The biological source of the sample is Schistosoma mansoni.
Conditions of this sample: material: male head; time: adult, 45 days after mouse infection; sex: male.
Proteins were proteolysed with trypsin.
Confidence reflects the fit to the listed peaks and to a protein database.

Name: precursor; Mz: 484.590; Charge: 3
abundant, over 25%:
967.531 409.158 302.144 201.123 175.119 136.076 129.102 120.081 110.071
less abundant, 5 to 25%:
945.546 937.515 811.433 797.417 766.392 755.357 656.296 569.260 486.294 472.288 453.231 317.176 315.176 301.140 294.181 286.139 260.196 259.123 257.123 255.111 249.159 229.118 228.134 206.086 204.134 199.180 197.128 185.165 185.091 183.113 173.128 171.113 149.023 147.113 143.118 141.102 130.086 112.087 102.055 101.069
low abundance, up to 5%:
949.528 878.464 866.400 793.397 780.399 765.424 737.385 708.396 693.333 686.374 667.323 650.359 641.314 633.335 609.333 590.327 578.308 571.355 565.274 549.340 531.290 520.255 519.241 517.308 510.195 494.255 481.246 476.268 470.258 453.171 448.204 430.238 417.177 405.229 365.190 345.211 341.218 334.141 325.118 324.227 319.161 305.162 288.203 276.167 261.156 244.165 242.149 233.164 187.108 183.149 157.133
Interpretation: DLGAVLQVHAEN(+0.98)GK
Est. probability: 0.95
PTMs: deamidation on N12
Calculated monoisotopic mass: 1450.7416 Da
Protein match: dihydropyrimidinase (G4VES1)
Measured neutral mass: 1450.748 Da
Order not shown by the fragments: D1-L2, A4-V8
Peak identities:
| m/z | ion |
|---|---|
| 147.11 | y1 +K |
| 204.13 | y2 +G |
| 319.16 | y3 +N(+0.98) |
| 448.20 | y4 +E |
| 519.24 | y5 +A |
| 656.30 | y6 +H |
| 229.12 | b2 +DL |
| 286.14 | b3 +G |
| 129.10 | y1-18 |
| 130.09 | y1-17 |
| 187.11 | y2-17 |
| 866.40 | y8-17 |
| 201.12 | a2 |
| 228.13 | int GAV |
| 242.15 | int LGA |
| 341.22 | int VLQ |
| 453.17 | int HAEN(+0.98) |
| 101.07 | Imm-Q |
| 102.06 | Imm-E |
| 110.07 | Imm-H |